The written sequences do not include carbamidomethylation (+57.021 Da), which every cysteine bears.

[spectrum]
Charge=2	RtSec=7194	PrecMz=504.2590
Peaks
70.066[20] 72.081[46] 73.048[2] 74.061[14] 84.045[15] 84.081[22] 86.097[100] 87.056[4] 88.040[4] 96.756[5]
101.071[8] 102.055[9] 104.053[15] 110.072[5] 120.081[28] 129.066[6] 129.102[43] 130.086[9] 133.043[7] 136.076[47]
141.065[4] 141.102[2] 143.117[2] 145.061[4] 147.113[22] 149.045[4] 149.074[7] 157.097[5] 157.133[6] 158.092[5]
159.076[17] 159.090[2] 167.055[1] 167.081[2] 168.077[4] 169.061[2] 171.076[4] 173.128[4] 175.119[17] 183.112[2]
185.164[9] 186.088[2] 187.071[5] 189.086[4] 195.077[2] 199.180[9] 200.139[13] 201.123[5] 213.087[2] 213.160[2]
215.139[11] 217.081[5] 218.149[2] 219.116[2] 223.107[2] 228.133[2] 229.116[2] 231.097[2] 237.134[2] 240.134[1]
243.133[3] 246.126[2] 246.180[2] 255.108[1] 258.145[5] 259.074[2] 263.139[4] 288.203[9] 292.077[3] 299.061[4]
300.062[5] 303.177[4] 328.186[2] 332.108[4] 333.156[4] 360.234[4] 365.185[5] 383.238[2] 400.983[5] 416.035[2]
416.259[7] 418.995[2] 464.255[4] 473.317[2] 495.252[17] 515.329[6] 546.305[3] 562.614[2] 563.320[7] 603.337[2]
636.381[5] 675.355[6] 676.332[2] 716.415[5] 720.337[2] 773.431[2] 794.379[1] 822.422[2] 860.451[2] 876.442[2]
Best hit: QGFCVLQR
Est. probability: 0.99
Runners-up: none in contention
Calculated monoisotopic mass: 1006.5018 Da | Matched intensity: 37% | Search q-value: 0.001 | Stretches of unproven order: Q1-G2
Fragment matches: 175.119 is y1 +R, 303.177 is y2 +Q, 416.259 is y3 +L, 515.329 is y4 +V, 675.355 is y5 +C, 822.422 is y6 +F, 186.088 is b2 +QG, 333.156 is b3 +F, 168.077 is b2-H2O, 169.061 is b2-NH3, 101.071 is a1, 158.092 is a2, 495.252 is parent-H2O++, 72.081 is V immonium, 84.045 is Q-NH3 immonium, 86.097 is L/I immonium, 120.081 is F immonium, 133.043 is C(cam) immonium

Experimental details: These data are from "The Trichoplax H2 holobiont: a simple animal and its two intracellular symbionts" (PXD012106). The sample is from Trichoplax sp. H2. Experimental condition: material: whole animals. Proteins were digested with trypsin. The instrument was Q Exactive, and the fragmentation method was HCD.